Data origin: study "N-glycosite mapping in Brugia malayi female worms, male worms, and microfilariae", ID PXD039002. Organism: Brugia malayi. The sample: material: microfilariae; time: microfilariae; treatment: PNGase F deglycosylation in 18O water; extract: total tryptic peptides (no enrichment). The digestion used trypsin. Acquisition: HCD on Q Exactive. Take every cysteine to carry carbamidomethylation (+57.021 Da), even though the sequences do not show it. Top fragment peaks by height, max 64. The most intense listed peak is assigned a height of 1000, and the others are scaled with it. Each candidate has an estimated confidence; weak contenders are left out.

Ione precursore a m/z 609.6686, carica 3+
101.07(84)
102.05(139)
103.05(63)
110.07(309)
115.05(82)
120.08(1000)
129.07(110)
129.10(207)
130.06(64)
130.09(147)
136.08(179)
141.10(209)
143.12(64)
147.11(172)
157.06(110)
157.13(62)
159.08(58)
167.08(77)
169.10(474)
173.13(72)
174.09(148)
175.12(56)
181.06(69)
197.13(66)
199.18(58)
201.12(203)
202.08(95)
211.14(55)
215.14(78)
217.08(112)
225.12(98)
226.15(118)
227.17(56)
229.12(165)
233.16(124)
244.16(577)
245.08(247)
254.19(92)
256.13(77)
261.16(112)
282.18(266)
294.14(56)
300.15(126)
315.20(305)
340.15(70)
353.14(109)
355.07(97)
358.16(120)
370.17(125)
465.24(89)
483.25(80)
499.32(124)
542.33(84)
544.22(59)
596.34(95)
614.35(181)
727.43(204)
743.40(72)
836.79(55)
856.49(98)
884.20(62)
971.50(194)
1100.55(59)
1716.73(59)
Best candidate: NSPAILFIDELDAIAPK 0.99
Modifications: none; Monoisotopic mass: 1825.9826 Da; Precursor error: +0.8 ppm; Matched intensity: 75%; Bond coverage: 12 of 16; Measured neutral mass: 1825.984 Da; Order not fixed by the main ion series: N1-S2, P3-A4, D9-E10, A13-I14
Labelled peaks:
147.11,y1 +K
244.16,y2 +P
315.20,y3 +A
499.32,y5 +AI
614.35,y6 +D
727.43,y7 +L
971.50,y9 +DE
202.08,b2 +NS
370.17,b4 +PA
483.25,b5 +I
596.34,b6 +L
743.40,b7 +F
856.49,b8 +I
1100.55,b10 +DE
129.10,y1-H2O
130.09,y1-NH3
226.15,y2-H2O
353.14,b4-NH3
465.24,b5-H2O
174.09,a2
141.10,int PA-CO
169.10,int PA
199.18,int IL-CO
201.12,int ID-CO
217.08,int DE-CO
227.17,int IL
229.12,int ID
233.16,int LF-CO
245.08,int DE
256.13,int SPA
261.16,int LF
282.18,int PAI
300.15,int LDA
340.15,int IDE-H2O
358.16,int IDE
542.33,int PAILF
102.05,imm. E
120.08,imm. F